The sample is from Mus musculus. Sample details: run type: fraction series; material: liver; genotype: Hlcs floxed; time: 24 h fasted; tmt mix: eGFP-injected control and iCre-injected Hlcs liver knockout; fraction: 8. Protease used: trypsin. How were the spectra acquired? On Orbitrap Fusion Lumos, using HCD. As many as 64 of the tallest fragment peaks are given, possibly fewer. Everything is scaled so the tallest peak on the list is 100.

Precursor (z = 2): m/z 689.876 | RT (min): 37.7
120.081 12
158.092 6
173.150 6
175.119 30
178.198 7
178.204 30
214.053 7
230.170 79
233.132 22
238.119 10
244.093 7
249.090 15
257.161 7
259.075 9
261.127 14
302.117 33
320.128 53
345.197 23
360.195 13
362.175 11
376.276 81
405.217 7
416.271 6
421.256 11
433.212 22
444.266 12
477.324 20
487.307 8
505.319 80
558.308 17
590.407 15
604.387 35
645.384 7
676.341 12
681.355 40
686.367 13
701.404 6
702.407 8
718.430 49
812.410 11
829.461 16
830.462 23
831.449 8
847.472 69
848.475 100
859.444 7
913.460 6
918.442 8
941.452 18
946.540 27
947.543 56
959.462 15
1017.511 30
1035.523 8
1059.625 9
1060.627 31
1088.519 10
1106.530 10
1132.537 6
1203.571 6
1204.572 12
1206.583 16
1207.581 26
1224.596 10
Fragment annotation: y1 +K[TMT6plex] (376.276), y2 +E (505.319), y3 +V (604.387), y4 +N (718.430), y5 +E (847.472), y6 +V (946.540), y7 +L (1059.625), b3 +ATM[Oxidation] (320.128), b4 +L (433.212), y2-H2O (487.307), y4-NH3 (701.404), y5-H2O (829.461), b3-H2O (302.117), a4 (405.217), M[Oxidation]LV internal (360.195), TM[Oxidation]L internal (362.175), cleaved tag (230.170)
First choice: ATM[Oxidation]LVENVEK[TMT6plex] (0.99)
Modifications: oxidation on M3 and a TMT 6/10/11-plex tag on K10
Calculated monoisotopic mass: 1377.7377 Da
Explained intensity: 43%
Cleavages seen: 7 of 9
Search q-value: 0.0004
Taxon: Mus musculus
Neutral mass: 1377.737 Da